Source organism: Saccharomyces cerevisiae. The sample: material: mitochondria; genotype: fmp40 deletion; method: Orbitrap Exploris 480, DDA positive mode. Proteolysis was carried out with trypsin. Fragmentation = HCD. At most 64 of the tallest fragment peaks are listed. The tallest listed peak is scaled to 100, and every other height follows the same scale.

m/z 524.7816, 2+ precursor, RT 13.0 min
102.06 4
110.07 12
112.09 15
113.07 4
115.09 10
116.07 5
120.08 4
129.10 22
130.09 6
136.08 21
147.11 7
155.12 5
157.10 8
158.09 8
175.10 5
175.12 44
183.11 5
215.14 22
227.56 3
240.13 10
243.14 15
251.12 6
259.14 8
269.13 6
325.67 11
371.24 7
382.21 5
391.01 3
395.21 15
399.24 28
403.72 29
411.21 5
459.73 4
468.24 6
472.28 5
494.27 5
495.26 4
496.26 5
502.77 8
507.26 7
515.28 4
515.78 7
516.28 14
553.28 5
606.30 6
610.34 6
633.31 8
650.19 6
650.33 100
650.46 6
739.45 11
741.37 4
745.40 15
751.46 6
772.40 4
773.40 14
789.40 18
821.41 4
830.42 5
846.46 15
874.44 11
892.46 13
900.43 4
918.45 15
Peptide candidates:
#1 LERPGGYTR, 99%
Chemical formula: C45H73N15O14
Precursor error: +2.4 ppm
Protein match: Large ribosomal subunit protein bL17m (MRPL8, P22353)
Protein positions: 99-107
Observed mass: 1047.549 Da
Termini: one end was not made by the enzyme
Residues whose order the peaks leave open: none
Identified fragments:
y6: 650.33
y1: 175.12
y7^2: 403.72
b3: 399.24
a2: 215.14
Imm-Y: 136.08
y7-NH3: 789.40
y7-NH3^2: 395.21
b2: 243.14
a8: 846.46
Imm-R-NH3: 112.09
y8-NH3: 918.45
a7: 745.40
parent-NH3^2: 516.28
b7: 773.40
y6^2: 325.67
b8: 874.44
b4-NH3^2: 240.13
y1-NH3: 158.09
y2-NH3: 259.14
y6-NH3: 633.31
parent-H2O^2: 515.78
a3: 371.24
b6: 610.34
y8^2: 468.24
y5: 553.28
b3-NH3: 382.21
y4: 496.26
y8-NH3^2: 459.73
Imm-E: 102.06